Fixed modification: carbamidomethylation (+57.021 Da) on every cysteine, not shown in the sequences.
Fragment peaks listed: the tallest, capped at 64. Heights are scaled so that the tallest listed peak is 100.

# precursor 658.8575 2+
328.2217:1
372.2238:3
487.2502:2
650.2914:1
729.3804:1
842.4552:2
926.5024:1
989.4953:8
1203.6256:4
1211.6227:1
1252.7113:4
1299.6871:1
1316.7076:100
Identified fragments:
y3+ +PQK: 372.2238
y4+ +D: 487.2502
y6+ +EI: 729.3804
y7+ +L: 842.4552
y8+ +M[Oxidation]: 989.4953
y9+ +K[hydroxyisobutyryl]: 1203.6256
b2+ +IK[hydroxyisobutyryl]: 328.2217
precursor+: 1316.7076
Leading candidate: IK[hydroxyisobutyryl]M[Oxidation]LEIDPQK
Certainty: good
Formula: C58H101N13O19S | Calculated mass: 1315.7057 Da | Precursor mass error: -4.0 ppm | Source protein: Acetyl-CoA acetyltransferase, mitochondrial (Acat1, Q8QZT1) | Position in protein: 361-370 | Species: Mus musculus | Termini: one end was not made by the enzyme | Order not shown by the fragments: E5-I6, P8-K10

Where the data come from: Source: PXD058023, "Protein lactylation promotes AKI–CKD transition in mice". Sample: Mus musculus. Recorded for this sample: material: kidney. Proteins were subjected to digestion with trypsin. The mass spectrometer was timsTOF Pro. The peak lists were processed by MaxQuant, which moves fragments of known charge to their 1+ m/z.